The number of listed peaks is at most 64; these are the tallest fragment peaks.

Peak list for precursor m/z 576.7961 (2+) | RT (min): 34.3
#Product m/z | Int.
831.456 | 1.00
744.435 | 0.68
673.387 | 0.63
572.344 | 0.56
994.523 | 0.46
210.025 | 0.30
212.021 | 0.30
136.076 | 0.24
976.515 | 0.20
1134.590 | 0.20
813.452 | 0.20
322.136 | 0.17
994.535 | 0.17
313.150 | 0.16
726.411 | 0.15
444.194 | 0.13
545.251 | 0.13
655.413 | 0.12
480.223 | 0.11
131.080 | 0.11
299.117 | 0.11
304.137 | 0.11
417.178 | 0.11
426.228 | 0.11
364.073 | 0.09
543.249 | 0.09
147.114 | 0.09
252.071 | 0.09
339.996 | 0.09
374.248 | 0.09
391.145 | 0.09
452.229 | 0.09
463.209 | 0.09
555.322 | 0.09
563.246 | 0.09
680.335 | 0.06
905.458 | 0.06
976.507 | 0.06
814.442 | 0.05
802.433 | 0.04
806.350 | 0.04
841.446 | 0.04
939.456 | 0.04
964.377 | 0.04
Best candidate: SAYSATPTNLK
Match confidence: confident
Elemental formula: C50H81N13O18 | Precursor error: -4.0 ppm | Backbone bonds with an ion: 6 of 10 | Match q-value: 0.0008
Peaks accounted for:
- y1, 147.114
- y5, 572.344
- y6, 673.387
- y7, 744.435
- y8, 831.456
- y9, 994.523
- b3, 322.136
- y5-NH3, 555.322
- y7-H2O, 726.411
- y8-H2O, 813.452
- y8-NH3, 814.442
- y9-H2O, 976.507
- b6-H2O, 563.246
- a2, 131.080
- internal PTN, 313.150
- imm(Y), 136.076

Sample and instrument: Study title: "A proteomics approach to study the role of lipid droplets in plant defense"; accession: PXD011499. The sample was prepared from Arabidopsis thaliana. Recorded for this sample: material: leaf lipid droplets. Protease used: trypsin. Instrument for these spectra: TripleTOF 5600.